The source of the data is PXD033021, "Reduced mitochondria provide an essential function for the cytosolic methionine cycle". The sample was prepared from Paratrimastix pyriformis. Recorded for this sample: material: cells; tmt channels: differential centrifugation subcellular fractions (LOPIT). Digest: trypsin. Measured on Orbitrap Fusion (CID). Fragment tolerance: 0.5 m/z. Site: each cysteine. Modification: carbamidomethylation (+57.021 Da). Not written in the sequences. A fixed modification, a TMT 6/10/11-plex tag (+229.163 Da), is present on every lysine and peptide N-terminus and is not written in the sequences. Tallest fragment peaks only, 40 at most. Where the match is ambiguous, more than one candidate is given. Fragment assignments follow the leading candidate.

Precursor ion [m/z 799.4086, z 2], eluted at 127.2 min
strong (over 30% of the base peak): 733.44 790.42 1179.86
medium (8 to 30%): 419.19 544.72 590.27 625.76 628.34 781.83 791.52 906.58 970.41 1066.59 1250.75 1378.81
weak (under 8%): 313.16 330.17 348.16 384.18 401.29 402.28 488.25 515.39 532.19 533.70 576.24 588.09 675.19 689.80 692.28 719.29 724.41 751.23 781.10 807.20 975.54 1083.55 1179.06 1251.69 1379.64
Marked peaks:
mz,ion
348.16,y3
419.19,y4
692.28,y6
970.41,y8
1083.55,y9
402.28,b2
515.39,b3
628.34,b4
791.52,b5
906.58,b6
1066.59,b7
1179.86,b8
1250.75,b9
1378.81,b10
330.17,y3-H2O
401.29,y4-H2O
790.42,parent-H2O++
1251.69,b9 iso1
1379.64,b10 iso1
Candidate peptides:
1. ATLLYDCIAQSN (0.99)
Elemental formula: C66[13C]4H113N16[15N]O23S
Calculated mass: 1596.8020 Da
Matched intensity: 52%
From protein: Phosphoserine aminotransferase (PAPYR_1542, A0ABQ8URU9)
Position in protein: 279-290
Organism: Paratrimastix pyriformis
Measured neutral mass: 1596.803 Da
Termini: one end was not made by the enzyme